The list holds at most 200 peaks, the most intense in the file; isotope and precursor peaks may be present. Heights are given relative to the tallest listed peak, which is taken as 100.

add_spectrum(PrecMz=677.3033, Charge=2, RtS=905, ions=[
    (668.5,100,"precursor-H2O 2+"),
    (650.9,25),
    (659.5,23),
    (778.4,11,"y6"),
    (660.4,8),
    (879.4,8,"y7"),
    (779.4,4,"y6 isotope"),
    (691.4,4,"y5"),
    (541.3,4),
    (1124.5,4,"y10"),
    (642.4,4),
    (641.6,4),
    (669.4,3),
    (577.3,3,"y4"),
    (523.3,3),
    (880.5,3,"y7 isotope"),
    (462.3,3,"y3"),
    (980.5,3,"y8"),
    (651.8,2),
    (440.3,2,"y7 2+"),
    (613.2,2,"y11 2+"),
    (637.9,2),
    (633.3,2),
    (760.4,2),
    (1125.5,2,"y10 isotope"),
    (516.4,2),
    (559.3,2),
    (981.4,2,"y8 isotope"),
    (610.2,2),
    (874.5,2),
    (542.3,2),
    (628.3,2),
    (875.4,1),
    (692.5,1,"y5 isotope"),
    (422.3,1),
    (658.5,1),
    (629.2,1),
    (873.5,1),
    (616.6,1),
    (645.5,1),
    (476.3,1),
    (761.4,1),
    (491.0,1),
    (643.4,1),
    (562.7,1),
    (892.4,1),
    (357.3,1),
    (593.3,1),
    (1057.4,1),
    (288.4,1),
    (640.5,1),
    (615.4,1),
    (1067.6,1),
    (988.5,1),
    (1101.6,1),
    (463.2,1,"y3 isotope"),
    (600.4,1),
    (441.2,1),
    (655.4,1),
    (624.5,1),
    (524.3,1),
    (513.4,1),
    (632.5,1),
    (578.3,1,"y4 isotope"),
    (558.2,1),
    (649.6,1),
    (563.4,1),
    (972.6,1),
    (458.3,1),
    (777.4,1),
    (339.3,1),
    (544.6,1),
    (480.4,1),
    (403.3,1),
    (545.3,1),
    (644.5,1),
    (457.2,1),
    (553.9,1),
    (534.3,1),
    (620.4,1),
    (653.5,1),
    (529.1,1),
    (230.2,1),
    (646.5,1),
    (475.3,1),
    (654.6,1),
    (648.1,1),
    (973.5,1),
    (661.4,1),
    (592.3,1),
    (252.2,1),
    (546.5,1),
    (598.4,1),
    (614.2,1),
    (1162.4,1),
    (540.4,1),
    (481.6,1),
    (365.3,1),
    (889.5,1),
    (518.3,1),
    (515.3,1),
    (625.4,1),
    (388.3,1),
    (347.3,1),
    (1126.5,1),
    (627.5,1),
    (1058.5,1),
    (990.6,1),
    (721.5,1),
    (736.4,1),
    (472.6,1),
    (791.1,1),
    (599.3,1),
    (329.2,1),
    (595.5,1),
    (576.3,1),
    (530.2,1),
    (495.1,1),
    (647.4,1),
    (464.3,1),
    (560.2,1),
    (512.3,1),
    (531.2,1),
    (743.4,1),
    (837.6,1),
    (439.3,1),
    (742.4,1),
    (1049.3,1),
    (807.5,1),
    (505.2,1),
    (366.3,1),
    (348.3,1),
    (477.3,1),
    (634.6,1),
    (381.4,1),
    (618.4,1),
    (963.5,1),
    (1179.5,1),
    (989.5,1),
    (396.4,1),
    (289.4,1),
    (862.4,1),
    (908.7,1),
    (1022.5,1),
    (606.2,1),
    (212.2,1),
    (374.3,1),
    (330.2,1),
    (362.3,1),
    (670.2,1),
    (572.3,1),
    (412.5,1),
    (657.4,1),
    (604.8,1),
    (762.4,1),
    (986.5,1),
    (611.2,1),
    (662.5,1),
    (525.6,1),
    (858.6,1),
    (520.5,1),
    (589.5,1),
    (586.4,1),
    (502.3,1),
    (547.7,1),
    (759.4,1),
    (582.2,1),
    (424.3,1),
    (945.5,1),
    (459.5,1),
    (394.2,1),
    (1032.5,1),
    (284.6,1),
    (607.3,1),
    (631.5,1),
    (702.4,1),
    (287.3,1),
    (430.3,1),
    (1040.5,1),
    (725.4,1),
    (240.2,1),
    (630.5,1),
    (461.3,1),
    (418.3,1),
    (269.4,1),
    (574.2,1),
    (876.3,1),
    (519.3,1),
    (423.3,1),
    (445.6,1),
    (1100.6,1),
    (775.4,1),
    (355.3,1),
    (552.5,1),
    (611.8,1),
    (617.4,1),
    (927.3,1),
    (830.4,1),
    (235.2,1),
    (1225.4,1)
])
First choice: QTGSTTSNDC(+71.04)IR
Posterior probability: 0.70
Close rivals: something unlisted (prob. 0.30)
Measured neutral mass: 1352.592 Da

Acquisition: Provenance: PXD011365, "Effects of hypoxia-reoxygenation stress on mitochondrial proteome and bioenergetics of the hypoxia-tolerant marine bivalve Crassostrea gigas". The sample derives from Magallana gigas. Conditions of this sample: material: gill mitochondria; extract: phosphoprotein-enriched mitochondrial proteins. Cleaved with trypsin. Peptides were fragmented with CID. Fragments were measured at unit resolution, so match them within 0.5 m/z.